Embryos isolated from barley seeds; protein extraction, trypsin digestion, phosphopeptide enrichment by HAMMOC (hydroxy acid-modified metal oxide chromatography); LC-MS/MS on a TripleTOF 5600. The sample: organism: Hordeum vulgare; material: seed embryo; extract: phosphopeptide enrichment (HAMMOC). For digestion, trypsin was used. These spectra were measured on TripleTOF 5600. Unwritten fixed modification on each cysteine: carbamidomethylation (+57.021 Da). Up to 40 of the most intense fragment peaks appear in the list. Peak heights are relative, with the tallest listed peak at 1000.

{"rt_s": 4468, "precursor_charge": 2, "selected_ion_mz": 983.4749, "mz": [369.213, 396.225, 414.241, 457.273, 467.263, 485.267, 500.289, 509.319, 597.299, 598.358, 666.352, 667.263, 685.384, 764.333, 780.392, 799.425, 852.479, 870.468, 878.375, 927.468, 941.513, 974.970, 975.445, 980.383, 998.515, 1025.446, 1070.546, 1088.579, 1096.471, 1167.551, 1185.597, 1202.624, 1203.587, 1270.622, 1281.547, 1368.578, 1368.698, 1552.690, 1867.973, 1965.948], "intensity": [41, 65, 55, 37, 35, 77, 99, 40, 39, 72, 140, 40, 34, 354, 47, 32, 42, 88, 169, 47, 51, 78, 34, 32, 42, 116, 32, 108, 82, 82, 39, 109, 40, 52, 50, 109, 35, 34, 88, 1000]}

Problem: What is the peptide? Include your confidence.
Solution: ASALAALSNAAFNPS[Phospho]PQQK
Posterior probability: 99%

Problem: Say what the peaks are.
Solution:
1965.948: p+
764.333: y6+
878.375: y7+
666.352: y6-H3PO4+
1025.446: y8+
1202.624: b13+
1368.578: y12+
1088.579: b12+
500.289: y4+
870.468: b10+
1096.471: y9+
974.970: p-NH3++
485.267: b6+
598.358: b7+
396.225: b5-H2O+
414.241: b5+
1270.622: y12-H3PO4+
941.513: b11+
1281.547: y11+
927.468: y8-H3PO4+
780.392: y7-H3PO4+
998.515: y9-H3PO4+
1185.597: b13-NH3+
457.273: a6+
1368.698: b15-H3PO4+
467.263: b6-H2O+
1552.690: y14+
685.384: b8+
1070.546: b12-H2O+
799.425: b9+

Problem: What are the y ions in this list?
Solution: y4, y6, y7, y8, y9, y11, y12 and y14.